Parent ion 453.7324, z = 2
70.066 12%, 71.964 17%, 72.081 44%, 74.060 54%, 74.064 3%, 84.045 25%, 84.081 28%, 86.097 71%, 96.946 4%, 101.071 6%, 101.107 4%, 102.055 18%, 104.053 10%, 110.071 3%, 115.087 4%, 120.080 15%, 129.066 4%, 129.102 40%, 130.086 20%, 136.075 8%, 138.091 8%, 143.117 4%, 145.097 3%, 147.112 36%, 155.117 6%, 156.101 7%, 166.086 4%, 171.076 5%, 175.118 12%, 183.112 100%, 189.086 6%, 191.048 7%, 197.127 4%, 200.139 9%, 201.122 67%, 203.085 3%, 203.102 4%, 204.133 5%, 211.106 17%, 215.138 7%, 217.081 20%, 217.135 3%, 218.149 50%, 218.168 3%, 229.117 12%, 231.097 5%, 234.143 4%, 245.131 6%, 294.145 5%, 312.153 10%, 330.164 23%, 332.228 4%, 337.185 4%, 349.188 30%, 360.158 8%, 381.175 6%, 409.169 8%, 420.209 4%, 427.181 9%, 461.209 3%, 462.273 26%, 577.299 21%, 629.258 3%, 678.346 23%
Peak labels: 147.112 = y1 +K, 218.149 = y2 +A, 349.188 = y3 +M, 462.273 = y4 +L, 577.299 = y5 +D, 678.346 = y6 +T, 229.117 = b2 +EV, 330.164 = b3 +T, 129.102 = y1-H2O, 130.086 = y1-NH3, 200.139 = y2-H2O, 211.106 = b2-H2O, 312.153 = b3-H2O, 427.181 = b4-H2O, 102.055 = a1, 201.122 = a2, 189.086 = internal TD-CO, 203.085 = internal MA, 217.081 = internal TD, 217.135 = internal LM-CO, 245.131 = internal LM, 360.158 = internal DLM, 72.081 = Imm-V, 74.060 = Imm-T, 84.045 = Imm-E-H2O, 84.081 = Imm-K-NH3, 86.097 = Imm-L/I, 101.107 = Imm-K, 104.053 = Imm-M
Proposed sequence: EVTDLMAK
Estimated probability: 99%
Mods: none; Chemical formula: C38H67N9O14S; Precursor mass error: -2.8 ppm; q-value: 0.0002; Measured neutral mass: 905.450 Da

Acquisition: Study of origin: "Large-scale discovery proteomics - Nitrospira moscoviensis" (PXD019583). The sample material stems from Nitrospira moscoviensis. Sample details: run type: fraction series; strain: M-1; genome: NZ_CP011801.1; material: cells; medium: NOB mineral salts medium with nitrite; setting: membrane bioreactor, steady state; extract: soluble protein fraction, high pH reversed-phase fractionated; fraction: high pH fraction 2. Enzyme: trypsin. Measurements were performed with Q Exactive as the instrument.